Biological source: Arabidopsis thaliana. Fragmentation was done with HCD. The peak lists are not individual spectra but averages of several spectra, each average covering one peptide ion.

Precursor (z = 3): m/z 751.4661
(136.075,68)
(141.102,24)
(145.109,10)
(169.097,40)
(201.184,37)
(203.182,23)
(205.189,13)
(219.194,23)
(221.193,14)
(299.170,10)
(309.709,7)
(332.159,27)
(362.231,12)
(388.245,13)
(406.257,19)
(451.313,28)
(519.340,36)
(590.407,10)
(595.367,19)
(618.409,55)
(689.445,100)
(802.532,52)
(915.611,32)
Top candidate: (itraq8)-TLVAILPAYLNALSGK(itraq8)
P(correct): 99%
PTMs: an iTRAQ 8-plex tag on the N-terminus and an iTRAQ 8-plex tag on K16
Molecular formula: C91[13C]14H178N24[15N]2O27
Calculated mass: 2251.3765 Da
Bond coverage: 8 of 15
Protein's organism: Arabidopsis thaliana
Order not shown by the fragments: P7-L13, S14-G15
Marked peaks: {"y1": 451.313, "y3": 595.367, "b1": 406.257, "b2": 519.340, "b3": 618.409, "b4": 689.445, "b5": 802.532, "b6": 915.611, "int(PA-28)": 141.102, "int(PA)": 169.097, "int(LNA)": 299.170, "int(PAY)": 332.159, "immonium Y": 136.075}